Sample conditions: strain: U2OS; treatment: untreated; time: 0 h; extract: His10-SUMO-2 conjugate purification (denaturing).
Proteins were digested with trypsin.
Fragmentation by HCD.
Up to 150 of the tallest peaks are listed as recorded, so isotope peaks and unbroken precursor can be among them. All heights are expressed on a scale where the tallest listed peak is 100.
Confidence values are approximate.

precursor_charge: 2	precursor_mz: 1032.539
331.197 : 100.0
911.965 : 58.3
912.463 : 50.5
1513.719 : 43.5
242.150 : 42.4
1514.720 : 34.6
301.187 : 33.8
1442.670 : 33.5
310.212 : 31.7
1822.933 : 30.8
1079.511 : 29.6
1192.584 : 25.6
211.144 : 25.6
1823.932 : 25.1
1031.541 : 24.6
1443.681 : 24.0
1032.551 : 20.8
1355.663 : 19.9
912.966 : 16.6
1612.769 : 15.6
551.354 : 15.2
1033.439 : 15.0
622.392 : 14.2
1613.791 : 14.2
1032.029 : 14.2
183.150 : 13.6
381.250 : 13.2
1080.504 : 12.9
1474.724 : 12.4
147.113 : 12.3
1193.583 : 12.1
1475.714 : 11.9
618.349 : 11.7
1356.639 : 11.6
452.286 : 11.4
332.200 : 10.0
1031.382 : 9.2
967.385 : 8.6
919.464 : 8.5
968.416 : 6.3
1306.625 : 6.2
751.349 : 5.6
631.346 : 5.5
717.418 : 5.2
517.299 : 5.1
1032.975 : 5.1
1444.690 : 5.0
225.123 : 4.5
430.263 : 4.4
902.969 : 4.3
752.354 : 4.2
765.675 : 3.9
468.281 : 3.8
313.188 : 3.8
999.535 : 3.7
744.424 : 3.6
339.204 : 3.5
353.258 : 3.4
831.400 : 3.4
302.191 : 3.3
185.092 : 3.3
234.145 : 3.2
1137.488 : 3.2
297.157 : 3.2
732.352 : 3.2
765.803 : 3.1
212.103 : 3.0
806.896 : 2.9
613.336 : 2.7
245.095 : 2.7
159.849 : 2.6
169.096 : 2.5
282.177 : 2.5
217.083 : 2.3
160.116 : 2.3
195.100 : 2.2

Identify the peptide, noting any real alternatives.
1) LQPLVASYLC(+57.02)SDVTSVPSK (prob. 99%)

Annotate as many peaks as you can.
147.113 = y1, 234.145 = y2, 331.197 = y3, 430.263 = y4, 517.299 = y5, 618.349 = y6, 717.418 = y7, 919.464 = y9, 1079.511 = y10, 1192.584 = y11, 1355.663 = y12, 1442.670 = y13, 1513.719 = y14, 1612.769 = y15, 806.896 = y15^2, 1822.933 = y17, 911.965 = y17^2, 242.150 = b2, 339.204 = b3, 452.286 = b4, 551.354 = b5, 622.392 = b6, 313.188 = y3-18, 902.969 = y17-18^2, 225.123 = b2-17, 183.150 = PL-28 internal, 185.092 = PS internal, 211.144 = PL internal, 310.212 = PLV internal, 381.250 = PLVA internal, 468.281 = PLVAS internal, 631.346 = PLVASY internal, 332.200 = y3 13C, 912.463 = y17^2 13C, 912.966 = y17^2 13C2, 1193.583 = y11 13C, 1443.681 = y13 13C, 1444.690 = y13 13C2, 1514.720 = y14 13C, 1823.932 = y17 13C

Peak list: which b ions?
b2, b3, b4, b5 and b6.